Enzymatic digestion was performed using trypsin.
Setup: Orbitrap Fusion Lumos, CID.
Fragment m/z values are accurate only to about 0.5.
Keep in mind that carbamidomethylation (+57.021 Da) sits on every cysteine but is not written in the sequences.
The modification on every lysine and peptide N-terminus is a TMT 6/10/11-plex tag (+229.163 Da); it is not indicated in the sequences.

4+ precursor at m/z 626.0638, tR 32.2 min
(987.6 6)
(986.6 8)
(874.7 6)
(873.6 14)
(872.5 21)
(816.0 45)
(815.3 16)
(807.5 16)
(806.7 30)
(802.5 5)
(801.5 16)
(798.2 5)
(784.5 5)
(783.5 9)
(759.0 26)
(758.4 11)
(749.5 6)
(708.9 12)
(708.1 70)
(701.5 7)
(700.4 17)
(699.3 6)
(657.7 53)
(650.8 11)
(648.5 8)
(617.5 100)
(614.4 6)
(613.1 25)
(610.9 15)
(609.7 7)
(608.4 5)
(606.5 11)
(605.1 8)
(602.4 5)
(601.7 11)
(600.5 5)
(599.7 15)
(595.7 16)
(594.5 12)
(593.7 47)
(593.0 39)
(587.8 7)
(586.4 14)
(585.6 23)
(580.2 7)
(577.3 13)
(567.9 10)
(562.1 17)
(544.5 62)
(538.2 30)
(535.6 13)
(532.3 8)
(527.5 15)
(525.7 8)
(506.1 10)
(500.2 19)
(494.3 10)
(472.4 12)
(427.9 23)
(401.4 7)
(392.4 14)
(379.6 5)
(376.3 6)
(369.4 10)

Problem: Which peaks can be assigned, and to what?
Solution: 376.3 (y1 +K) | 369.4 (y4^2+ +HHS) | 527.5 (y7^2+ +NSD) | 593.0 (y8^2+ +M) | 657.7 (y9^2+ +E) | 708.1 (y10^2+ +T) | 758.4 (y11^2+ +T) | 815.3 (y12^2+ +N) | 567.9 (y13^3+ +A) | 601.7 (y14^3+ +T) | 472.4 (b2 +EI) | 585.6 (b3 +I) | 700.4 (b4 +D) | 801.5 (b5 +T) | 872.5 (b6 +A) | 986.6 (b7 +N) | 783.5 (b5-H2O) | 701.5 (b4 13C) | 784.5 (b5-H2O 13C) | 802.5 (b5 13C) | 873.6 (b6 13C) | 987.6 (b7 13C)

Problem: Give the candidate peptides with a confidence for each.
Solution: {"EIIDTANTTEMNSDHHSK": "almost certain"}

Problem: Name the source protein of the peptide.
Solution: Claspin (CLSPN, Q9HAW4), residues 346 to 363.

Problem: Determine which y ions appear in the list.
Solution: y1, y4, y7, y8, y9, y10, y11, y12, y13 and y14.